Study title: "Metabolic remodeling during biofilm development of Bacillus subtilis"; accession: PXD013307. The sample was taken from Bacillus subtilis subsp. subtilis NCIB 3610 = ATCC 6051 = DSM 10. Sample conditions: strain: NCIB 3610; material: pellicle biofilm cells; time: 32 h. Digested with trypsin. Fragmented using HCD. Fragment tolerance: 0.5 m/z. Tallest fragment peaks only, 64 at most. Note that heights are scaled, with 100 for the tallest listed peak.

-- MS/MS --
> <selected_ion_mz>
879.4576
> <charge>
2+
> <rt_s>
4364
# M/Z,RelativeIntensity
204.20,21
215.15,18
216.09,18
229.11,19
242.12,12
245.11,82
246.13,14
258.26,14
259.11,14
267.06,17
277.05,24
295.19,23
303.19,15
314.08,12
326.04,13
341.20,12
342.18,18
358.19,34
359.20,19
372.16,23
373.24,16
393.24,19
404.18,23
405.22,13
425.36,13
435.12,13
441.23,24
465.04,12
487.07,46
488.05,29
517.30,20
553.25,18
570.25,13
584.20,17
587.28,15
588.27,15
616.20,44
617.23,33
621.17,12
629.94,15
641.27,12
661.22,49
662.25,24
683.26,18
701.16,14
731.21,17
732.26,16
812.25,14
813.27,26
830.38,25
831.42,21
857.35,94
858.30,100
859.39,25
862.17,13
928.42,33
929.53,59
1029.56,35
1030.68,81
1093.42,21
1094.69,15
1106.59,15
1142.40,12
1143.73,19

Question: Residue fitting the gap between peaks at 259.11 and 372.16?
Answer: The gap equals 113.05 and corresponds to leucine or isoleucine (L/I), which has a residue mass of 113.08.

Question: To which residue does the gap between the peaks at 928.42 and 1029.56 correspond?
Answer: It works out to 101.14, which fits threonine (T) (residue mass 101.05).

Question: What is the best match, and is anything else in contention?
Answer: [-17.0265]-QFLDELTAPVPELFR 0.99

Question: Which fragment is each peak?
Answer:
  857.35 y7
  661.22 y5
  487.07 b4
  616.20 b5
  1029.56 y9
  928.42 y8
  813.27 b7-NH3
  830.38 b7
  662.25 y5 isotope
  372.16 b3
  259.11 b2
  812.25 b7-H2O
  435.12 y3
  242.12 b2-NH3
  1142.40 y10

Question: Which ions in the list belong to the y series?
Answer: y3, y5, y7, y8, y9 and y10.

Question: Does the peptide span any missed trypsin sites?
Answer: No missed cleavages.

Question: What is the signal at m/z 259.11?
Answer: The identity of the m/z 259.11 peak is b2: the first 2 residues (QF), charge 1+.